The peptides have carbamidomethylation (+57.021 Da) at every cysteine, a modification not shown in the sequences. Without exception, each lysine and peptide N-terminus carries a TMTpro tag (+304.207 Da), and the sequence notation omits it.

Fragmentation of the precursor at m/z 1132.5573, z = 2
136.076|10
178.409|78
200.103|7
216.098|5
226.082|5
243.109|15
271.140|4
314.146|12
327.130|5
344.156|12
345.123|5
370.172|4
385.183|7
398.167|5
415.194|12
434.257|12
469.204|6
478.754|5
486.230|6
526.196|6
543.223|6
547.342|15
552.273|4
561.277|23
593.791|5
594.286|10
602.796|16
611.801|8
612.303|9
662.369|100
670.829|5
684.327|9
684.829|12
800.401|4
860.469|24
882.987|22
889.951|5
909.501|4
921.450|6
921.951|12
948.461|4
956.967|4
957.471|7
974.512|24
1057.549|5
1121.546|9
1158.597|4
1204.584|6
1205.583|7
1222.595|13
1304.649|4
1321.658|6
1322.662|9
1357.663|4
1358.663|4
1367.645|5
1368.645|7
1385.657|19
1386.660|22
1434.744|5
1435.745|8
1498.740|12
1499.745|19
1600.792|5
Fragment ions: 434.257 [b1]; 547.342 [b2]; 662.369 [b3]; 860.469 [b5]; 974.512 [b6]; 1121.546 [b7]; 1222.595 [b8]; 1385.657 [b9]; 1498.740 [b10]; 1057.549 [b7-CH4SO]; 1158.597 [b8-CH4SO]; 1204.584 [b8-H2O]; 1321.658 [b9-CH4SO]; 1367.645 [b9-H2O]; 1434.744 [b10-CH4SO]; 1357.663 [a9]; 200.103 [internal QA]; 216.098 [internal TN]; 243.109 [internal NQ]; 271.140 [internal QAA]; 314.146 [internal NQA]; 344.156 [internal TNQ]; 385.183 [internal NQAA]; 415.194 [internal TNQA]; 526.196 [internal NM[Oxidation]TY]; 136.076 [immonium Y]; 1205.583 [b8-H2O isotope]; 1322.662 [b9-CH4SO isotope]; 1358.663 [a9 isotope]; 1368.645 [b9-H2O isotope]; 1386.660 [b9 isotope]; 1435.745 [b10-CH4SO isotope]; 1499.745 [b10 isotope]
Call: ELDPTNM[Oxidation]TYITNQAAVY
Probability correct: 99%
Alternative assignments: none
Monoisotopic mass: 2263.1003 Da; Intensity explained: 58%; Protein match: Stress-induced-phosphoprotein 1 (STIP1, P31948); Organism: Homo sapiens; Observed mass: 2263.100 Da; Specificity: one end was not made by the enzyme; Residues whose order the peaks leave open: P4-T5, T11-Y17

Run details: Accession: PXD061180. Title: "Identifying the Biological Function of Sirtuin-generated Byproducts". Sample species: Homo sapiens. Conditions of this sample: strain: HCT116; material: cell lysate; extract: soluble fraction after 48-58 °C heat gradient; multiplexed treatments: water control, O-acetyl-ADP-ribose, ADP-ribose, nicotinamide, NAD, AMP (1 mM each). For digestion, trypsin was used. Acquired on Orbitrap Fusion Lumos with HCD.